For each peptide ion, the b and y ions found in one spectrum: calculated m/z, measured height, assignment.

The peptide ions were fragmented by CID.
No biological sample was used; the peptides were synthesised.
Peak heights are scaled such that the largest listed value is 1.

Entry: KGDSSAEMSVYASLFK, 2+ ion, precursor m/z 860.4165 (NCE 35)
    294.181 -> 0.29 (y_2)
    301.151 -> 0.15 (b_3)
    388.183 -> 0.06 (b_4)
    407.265 -> 0.14 (y_3)
    447.187 -> 0.03 (b_9^2)
    475.215 -> 0.07 (b_5)
    494.297 -> 0.31 (y_4)
    496.721 -> 0.05 (b_10^2)
    523.273 -> 0.02 (y_9^2)
    546.252 -> 0.14 (b_6)
    565.334 -> 0.29 (y_5)
    578.253 -> 0.12 (b_11^2)
    613.772 -> 0.12 (b_12^2)
    623.313 -> 0.03 (y_11^2)
    657.288 -> 0.16 (b_13^2)
    675.294 -> 0.41 (b_7)
    710.345 -> 0.09 (y_13^2)
    713.830 -> 0.11 (b_14^2)
    728.398 -> 0.79 (y_6)
    787.364 -> 0.11 (b_15^2)
    796.369 -> 0.23 (y_15^2)
    806.335 -> 0.45 (b_8)
    827.466 -> 1.00 (y_7)
    893.367 -> 0.16 (b_9)
    914.498 -> 0.68 (y_8)
    992.435 -> 0.76 (b_10)
    1045.539 -> 0.92 (y_9)
    1155.499 -> 0.32 (b_11)
    1174.581 -> 0.52 (y_10)
    1226.536 -> 0.34 (b_12)
    1245.618 -> 0.41 (y_11)
    1313.568 -> 0.26 (b_13)
    1332.650 -> 0.21 (y_12)
    1419.682 -> 0.41 (y_13)
    1426.652 -> 0.53 (b_14)
    1534.709 -> 0.13 (y_14)
    1573.720 -> 0.32 (b_15)
    1591.731 -> 0.54 (y_15)

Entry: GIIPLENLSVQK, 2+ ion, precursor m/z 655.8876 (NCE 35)
    275.171 -> 0.01 (y_2)
    284.197 -> 0.07 (b_3)
    374.240 -> 0.01 (y_3)
    381.250 -> 0.01 (b_4)
    461.272 -> 0.04 (y_4)
    465.766 -> 0.01 (y_8^2)
    494.334 -> 0.01 (b_5)
    514.293 -> 1.00 (y_9^2)
    570.835 -> 0.19 (y_10^2)
    574.356 -> 0.01 (y_5)
    623.376 -> 0.01 (b_6)
    688.399 -> 0.02 (y_6)
    737.419 -> 0.01 (b_7)
    817.441 -> 0.03 (y_7)
    850.503 -> 0.02 (b_8)
    930.525 -> 0.01 (y_8)
    937.535 -> 0.01 (b_9)
    1027.578 -> 0.49 (y_9)
    1036.604 -> 0.01 (b_10)
    1140.662 -> 0.01 (y_10)
    1164.662 -> 0.01 (b_11)

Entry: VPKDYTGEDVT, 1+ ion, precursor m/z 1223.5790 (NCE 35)
    440.250 -> 0.01 (b_4)
    520.225 -> 0.01 (y_5)
    603.314 -> 0.05 (b_5)
    621.273 -> 0.01 (y_6)
    704.361 -> 0.06 (b_6)
    761.383 -> 0.03 (b_7)
    784.336 -> 0.03 (y_7)
    890.425 -> 0.21 (b_8)
    899.363 -> 0.01 (y_8)
    1005.452 -> 0.45 (b_9)
    1027.458 -> 0.21 (y_9)
    1104.521 -> 1.00 (b_10)
    1124.511 -> 0.09 (y_10)

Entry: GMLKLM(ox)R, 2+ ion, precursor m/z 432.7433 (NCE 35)
    175.119 -> 0.41 (y_1)
    189.069 -> 0.29 (b_2)
    272.170 -> 0.01 (b_5^2)
    282.170 -> 0.22 (y_4^2)
    302.153 -> 0.14 (b_3)
    322.154 -> 0.19 (y_2)
    338.712 -> 1.00 (y_5^2)
    345.688 -> 0.03 (b_6^2)
    404.233 -> 0.24 (y_6^2)
    435.238 -> 0.04 (y_3)
    543.332 -> 0.11 (b_5)
    563.333 -> 0.77 (y_4)
    676.417 -> 0.47 (y_5)
    690.368 -> 0.44 (b_6)

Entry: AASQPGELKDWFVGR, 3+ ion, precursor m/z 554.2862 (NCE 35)
    166.108 -> 0.01 (y_3^2)
    175.119 -> 0.01 (y_1)
    230.114 -> 0.01 (b_3)
    232.140 -> 0.01 (y_2)
    239.642 -> 0.01 (y_4^2)
    331.209 -> 0.02 (y_3)
    332.682 -> 0.01 (y_5^2)
    358.172 -> 0.03 (b_4)
    390.195 -> 0.01 (y_6^2)
    441.738 -> 0.01 (b_9^2)
    454.243 -> 0.02 (y_7^2)
    455.225 -> 0.01 (b_5)
    478.277 -> 0.05 (y_4)
    499.251 -> 0.01 (b_10^2)
    510.785 -> 0.06 (y_8^2)
    512.246 -> 0.01 (b_6)
    575.306 -> 0.01 (y_9^2)
    592.291 -> 0.02 (b_11^2)
    603.817 -> 0.03 (y_10^2)
    641.289 -> 0.01 (b_7)
    652.343 -> 1.00 (y_11^2)
    664.357 -> 0.01 (y_5)
    665.825 -> 0.01 (b_12^2)
    715.359 -> 0.01 (b_13^2)
    716.373 -> 0.05 (y_12^2)
    743.870 -> 0.01 (b_14^2)
    754.373 -> 0.01 (b_8)
    759.889 -> 0.62 (y_13^2)
    779.383 -> 0.02 (y_6)
    795.407 -> 0.03 (y_14^2)
    882.468 -> 0.01 (b_9)
    907.478 -> 0.01 (y_7)
    997.495 -> 0.01 (b_10)
    1020.562 -> 0.01 (y_8)
    1183.574 -> 0.01 (b_11)
    1303.679 -> 0.01 (y_11)

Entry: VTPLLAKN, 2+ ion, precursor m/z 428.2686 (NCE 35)
    133.061 -> 0.03 (y_1)
    201.123 -> 0.21 (b_2)
    223.142 -> 0.01 (y_4^2)
    261.156 -> 0.01 (y_2)
    298.176 -> 0.01 (b_3)
    328.211 -> 1.00 (y_6^2)
    332.193 -> 0.03 (y_3)
    362.242 -> 0.02 (b_7^2)
    378.734 -> 0.03 (y_7^2)
    411.260 -> 0.06 (b_4)
    445.277 -> 0.03 (y_4)
    524.344 -> 0.04 (b_5)
    558.361 -> 0.01 (y_5)
    595.381 -> 0.03 (b_6)
    655.414 -> 0.57 (y_6)
    723.476 -> 0.12 (b_7)
    756.461 -> 0.01 (y_7)

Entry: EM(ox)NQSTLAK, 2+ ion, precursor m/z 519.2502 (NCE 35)
    147.113 -> 0.09 (y_1)
    218.150 -> 0.95 (y_2)
    260.160 -> 0.18 (y_5^2)
    277.085 -> 0.14 (b_2)
    324.190 -> 0.02 (y_6^2)
    331.234 -> 0.90 (y_3)
    381.211 -> 0.20 (y_7^2)
    391.128 -> 0.21 (b_3)
    432.282 -> 0.87 (y_4)
    454.729 -> 0.45 (y_8^2)
    519.187 -> 0.01 (b_4)
    606.219 -> 0.02 (b_5)
    647.372 -> 0.41 (y_6)
    707.266 -> 0.08 (b_6)
    761.415 -> 1.00 (y_7)
    820.351 -> 0.08 (b_7)
    891.388 -> 0.30 (b_8)
    908.451 -> 0.13 (y_8)

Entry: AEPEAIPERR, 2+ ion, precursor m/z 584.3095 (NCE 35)
    175.119 -> 0.03 (y_1)
    201.087 -> 0.01 (b_2)
    298.140 -> 0.06 (b_3)
    331.220 -> 0.18 (y_2)
    335.703 -> 0.01 (y_5^2)
    371.222 -> 0.12 (y_6^2)
    427.182 -> 0.01 (b_4)
    460.263 -> 0.01 (y_3)
    484.270 -> 1.00 (y_8^2)
    497.254 -> 0.02 (b_9^2)
    498.219 -> 0.05 (b_5)
    548.791 -> 0.01 (y_9^2)
    557.315 -> 0.13 (y_4)
    611.304 -> 0.09 (b_6)
    670.399 -> 0.03 (y_5)
    708.356 -> 0.01 (b_7)
    741.437 -> 0.02 (y_6)
    837.399 -> 0.08 (b_8)
    870.479 -> 0.01 (y_7)
    967.532 -> 0.02 (y_8)
    993.500 -> 0.04 (b_9)

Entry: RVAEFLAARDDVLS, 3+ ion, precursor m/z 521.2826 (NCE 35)
    219.134 -> 0.03 (y_2)
    256.177 -> 0.01 (b_2)
    302.166 -> 0.01 (b_5^2)
    318.202 -> 0.01 (y_3)
    327.214 -> 0.01 (b_3)
    358.708 -> 0.01 (b_6^2)
    388.201 -> 0.01 (y_7^2)
    394.227 -> 0.02 (b_7^2)
    423.719 -> 0.01 (y_8^2)
    429.745 -> 0.01 (b_8^2)
    433.229 -> 0.01 (y_4)
    456.257 -> 0.01 (b_4)
    480.261 -> 0.01 (y_9^2)
    507.796 -> 0.01 (b_9^2)
    548.256 -> 0.01 (y_5)
    553.796 -> 0.01 (y_10^2)
    565.309 -> 0.01 (b_10^2)
    603.325 -> 0.02 (b_5)
    618.317 -> 0.01 (y_11^2)
    622.823 -> 0.04 (b_11^2)
    672.357 -> 0.77 (b_12^2)
    703.370 -> 0.01 (y_13^2)
    704.357 -> 0.01 (y_6)
    716.409 -> 0.01 (b_6)
    728.899 -> 1.00 (b_13^2)
    775.394 -> 0.01 (y_7)
    787.446 -> 0.01 (b_7)
    846.432 -> 0.01 (y_8)

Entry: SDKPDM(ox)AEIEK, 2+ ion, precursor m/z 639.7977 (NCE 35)
    276.155 -> 0.05 (y_2)
    295.163 -> 0.09 (y_5^2)
    331.161 -> 0.03 (b_3)
    368.681 -> 0.01 (y_6^2)
    381.160 -> 0.01 (b_7^2)
    389.239 -> 0.09 (y_3)
    426.194 -> 0.01 (y_7^2)
    428.214 -> 0.01 (b_4)
    474.721 -> 0.04 (y_8^2)
    502.224 -> 0.01 (b_9^2)
    518.282 -> 0.02 (y_4)
    538.768 -> 0.92 (y_9^2)
    543.241 -> 0.13 (b_5)
    589.319 -> 0.05 (y_5)
    596.282 -> 0.02 (y_10^2)
    690.276 -> 0.02 (b_6)
    736.355 -> 0.17 (y_6)
    761.313 -> 0.02 (b_7)
    851.382 -> 0.04 (y_7)
    890.356 -> 0.05 (b_8)
    948.434 -> 1.00 (y_8)
    1003.440 -> 0.08 (b_9)
    1076.529 -> 0.01 (y_9)
    1132.483 -> 0.10 (b_10)

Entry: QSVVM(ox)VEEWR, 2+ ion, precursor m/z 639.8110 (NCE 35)
    216.098 -> 0.04 (b_2)
    315.166 -> 0.09 (b_3)
    361.198 -> 0.47 (y_2)
    414.235 -> 0.06 (b_4)
    433.197 -> 0.04 (y_6^2)
    482.731 -> 0.36 (y_7^2)
    490.241 -> 0.47 (y_3)
    532.266 -> 0.07 (y_8^2)
    561.270 -> 0.05 (b_5)
    619.283 -> 0.86 (y_4)
    660.339 -> 0.03 (b_6)
    718.352 -> 0.74 (y_5)
    789.381 -> 0.08 (b_7)
    865.387 -> 1.00 (y_6)
    918.424 -> 0.13 (b_8)
    964.456 -> 0.41 (y_7)
    1063.524 -> 0.19 (y_8)
    1104.503 -> 0.03 (b_9)
    1150.556 -> 0.03 (y_9)

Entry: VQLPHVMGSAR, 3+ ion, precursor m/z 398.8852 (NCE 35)
    167.098 -> 0.01 (y_3^2)
    175.119 -> 0.01 (y_1)
    228.134 -> 0.26 (b_2)
    246.156 -> 0.01 (y_2)
    261.129 -> 0.01 (y_5^2)
    288.169 -> 0.07 (b_5^2)
    310.663 -> 0.04 (y_6^2)
    333.188 -> 0.01 (y_3)
    337.703 -> 0.09 (b_6^2)
    341.218 -> 0.06 (b_3)
    379.192 -> 0.48 (y_7^2)
    390.210 -> 0.17 (y_4)
    427.719 -> 0.27 (y_8^2)
    438.271 -> 0.01 (b_4)
    475.250 -> 0.03 (b_9^2)
    484.261 -> 1.00 (y_9^2)
    521.250 -> 0.10 (y_5)
    548.290 -> 0.30 (y_10^2)
    575.330 -> 0.05 (b_5)
    620.318 -> 0.04 (y_6)
    674.398 -> 0.01 (b_6)
    757.377 -> 0.01 (y_7)
    854.430 -> 0.01 (y_8)

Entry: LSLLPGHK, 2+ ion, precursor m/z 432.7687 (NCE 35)
    147.113 -> 0.20 (y_1)
    201.123 -> 0.36 (b_2)
    276.169 -> 0.03 (y_5^2)
    284.172 -> 0.06 (y_2)
    314.207 -> 0.41 (b_3)
    332.711 -> 0.64 (y_6^2)
    341.193 -> 0.06 (y_3)
    359.716 -> 0.09 (b_7^2)
    376.227 -> 0.30 (y_7^2)
    427.292 -> 0.06 (b_4)
    438.246 -> 0.54 (y_4)
    524.344 -> 0.06 (b_5)
    551.330 -> 0.56 (y_5)
    581.366 -> 0.01 (b_6)
    664.414 -> 1.00 (y_6)
    718.425 -> 0.41 (b_7)
    751.446 -> 0.33 (y_7)

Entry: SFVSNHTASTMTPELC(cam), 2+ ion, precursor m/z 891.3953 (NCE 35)
    292.133 -> 0.09 (y_2)
    334.176 -> 0.01 (b_3)
    421.175 -> 0.01 (y_3)
    421.208 -> 0.01 (b_4)
    466.217 -> 0.01 (b_9^2)
    518.228 -> 0.73 (y_4)
    535.251 -> 0.01 (b_5)
    582.261 -> 0.01 (b_11^2)
    619.276 -> 0.38 (y_5)
    624.273 -> 0.01 (y_11^2)
    632.785 -> 0.01 (b_12^2)
    672.310 -> 0.02 (b_6)
    681.295 -> 0.01 (y_12^2)
    681.311 -> 0.01 (b_13^2)
    724.811 -> 0.03 (y_13^2)
    745.833 -> 0.07 (b_14^2)
    750.316 -> 0.07 (y_6)
    773.358 -> 0.02 (b_7)
    774.345 -> 0.05 (y_14^2)
    802.375 -> 0.28 (b_15^2)
    844.395 -> 0.11 (b_8)
    851.364 -> 0.06 (y_7)
    931.427 -> 0.09 (b_9)
    938.396 -> 0.06 (y_8)
    1009.433 -> 0.01 (y_9)
    1032.474 -> 0.07 (b_10)
    1110.481 -> 0.01 (y_10)
    1163.515 -> 0.38 (b_11)
    1247.539 -> 0.15 (y_11)
    1264.563 -> 1.00 (b_12)
    1361.582 -> 0.01 (y_12)
    1361.615 -> 0.01 (b_13)
    1448.615 -> 0.01 (y_13)
    1490.658 -> 0.10 (b_14)
    1547.683 -> 0.01 (y_14)
    1603.742 -> 0.04 (b_15)